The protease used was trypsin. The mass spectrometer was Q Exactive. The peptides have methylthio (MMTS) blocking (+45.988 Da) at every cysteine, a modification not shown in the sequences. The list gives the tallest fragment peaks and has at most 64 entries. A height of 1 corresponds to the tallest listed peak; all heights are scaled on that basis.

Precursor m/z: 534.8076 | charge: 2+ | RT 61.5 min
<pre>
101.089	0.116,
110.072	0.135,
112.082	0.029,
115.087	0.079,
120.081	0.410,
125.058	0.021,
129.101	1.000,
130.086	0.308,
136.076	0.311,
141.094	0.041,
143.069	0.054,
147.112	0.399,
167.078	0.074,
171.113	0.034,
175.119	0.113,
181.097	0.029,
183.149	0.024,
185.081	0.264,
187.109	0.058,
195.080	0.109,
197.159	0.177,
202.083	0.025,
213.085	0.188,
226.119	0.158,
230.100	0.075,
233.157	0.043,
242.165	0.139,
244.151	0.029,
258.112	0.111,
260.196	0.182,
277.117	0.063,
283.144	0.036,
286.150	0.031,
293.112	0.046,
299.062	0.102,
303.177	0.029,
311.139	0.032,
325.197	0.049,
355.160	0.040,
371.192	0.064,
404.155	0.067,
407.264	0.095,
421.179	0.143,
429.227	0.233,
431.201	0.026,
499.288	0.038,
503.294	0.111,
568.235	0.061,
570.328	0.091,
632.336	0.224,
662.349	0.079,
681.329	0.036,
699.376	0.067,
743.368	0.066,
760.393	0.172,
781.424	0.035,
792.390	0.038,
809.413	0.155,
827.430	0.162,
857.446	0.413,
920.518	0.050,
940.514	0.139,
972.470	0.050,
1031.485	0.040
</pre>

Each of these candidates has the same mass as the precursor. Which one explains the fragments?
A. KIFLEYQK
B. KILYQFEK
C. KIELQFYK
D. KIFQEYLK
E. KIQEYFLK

E; KIQEYFLK.

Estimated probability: 99%
Matched peaks: y1-H2O at 129.101; Imm-F at 120.081; y1 at 147.112; Imm-Y at 136.076; y1-NH3 at 130.086; y2 at 260.196; y6 at 827.430; b6 at 809.413; y7 at 940.514; y3 at 407.264; y4 at 570.328; b5 at 662.349; y5 at 699.376; IQE internal at 371.192; QEYF internal at 568.235; b4 at 499.288; b6-NH3 at 792.390; a6 at 781.424